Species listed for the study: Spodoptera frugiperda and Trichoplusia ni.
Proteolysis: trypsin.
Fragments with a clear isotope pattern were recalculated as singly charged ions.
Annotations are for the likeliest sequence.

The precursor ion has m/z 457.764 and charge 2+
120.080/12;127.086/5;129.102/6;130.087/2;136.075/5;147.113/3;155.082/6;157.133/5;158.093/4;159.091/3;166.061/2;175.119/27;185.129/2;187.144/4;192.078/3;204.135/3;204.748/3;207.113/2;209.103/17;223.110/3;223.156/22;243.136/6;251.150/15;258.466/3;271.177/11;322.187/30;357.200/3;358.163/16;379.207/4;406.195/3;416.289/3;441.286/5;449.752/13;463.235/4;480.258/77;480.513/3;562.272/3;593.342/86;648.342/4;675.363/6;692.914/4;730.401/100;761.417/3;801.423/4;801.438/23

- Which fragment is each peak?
  175.119 [y1] | 379.207 [y3] | 480.258 [y4] | 730.401 [y6] | 801.438 [y7] | 185.129 [b2] | 322.187 [b3] | 593.342 [b6] | 158.093 [y1-NH3] | 463.235 [y4-NH3] | 157.133 [a2] | 209.103 [internal AH] | 223.156 [internal HI-CO] | 251.150 [internal HI] | 120.080 [imm. F]

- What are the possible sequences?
  LAHITGFR (prob. 0.99)

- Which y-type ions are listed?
  y1, y3, y4, y6 and y7.

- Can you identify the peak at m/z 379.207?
  m/z 379.207 = y3; the last 3 residues (GFR), charge 1+.

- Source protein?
  Glutaredoxin-2, mitochondrial (LOC113492949, A0A7E5VE04, Trichoplusia ni), residues 75 to 82.

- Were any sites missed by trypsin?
  None were missed.